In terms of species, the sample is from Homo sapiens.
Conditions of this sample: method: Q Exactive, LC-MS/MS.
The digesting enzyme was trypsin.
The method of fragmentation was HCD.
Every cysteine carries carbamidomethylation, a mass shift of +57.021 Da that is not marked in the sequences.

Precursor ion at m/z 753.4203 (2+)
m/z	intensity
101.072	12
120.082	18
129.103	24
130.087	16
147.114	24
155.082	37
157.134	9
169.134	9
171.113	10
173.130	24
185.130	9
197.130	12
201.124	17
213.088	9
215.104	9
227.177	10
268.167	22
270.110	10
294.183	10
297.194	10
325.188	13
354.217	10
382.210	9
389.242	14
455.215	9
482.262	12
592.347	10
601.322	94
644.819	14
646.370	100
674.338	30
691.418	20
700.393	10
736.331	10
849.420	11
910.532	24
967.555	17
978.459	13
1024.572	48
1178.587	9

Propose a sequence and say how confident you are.
VDPGLGGPLVPDLEK (confidence 99%)

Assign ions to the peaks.
129.103 y1-H2O | 130.087 y1-NH3 | 147.114 y1 | 155.082 internal-PG | 169.134 internal-VP-CO | 171.113 internal-GL | 197.130 internal-VP | 213.088 internal-DP | 215.104 b2 | 268.167 internal-PGL | 270.110 internal-DPG | 325.188 internal-PGLG | 382.210 internal-PGLGG | 389.242 y3 | 455.215 internal-PDLE | 482.262 b5 | 601.322 y5 | 646.370 y13 2+ | 700.393 y6 | 910.532 y8 | 967.555 y9 | 1024.572 y10

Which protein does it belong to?
STAM-binding protein (STAMBP, O95630), residues 188 to 202.

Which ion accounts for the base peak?
The peak at m/z 646.370 is y13 2+: the last 13 residues (PGLGGPLVPDLEK), charge 2+.

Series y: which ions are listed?
y1, y3, y5, y6, y8, y9, y10 and y13.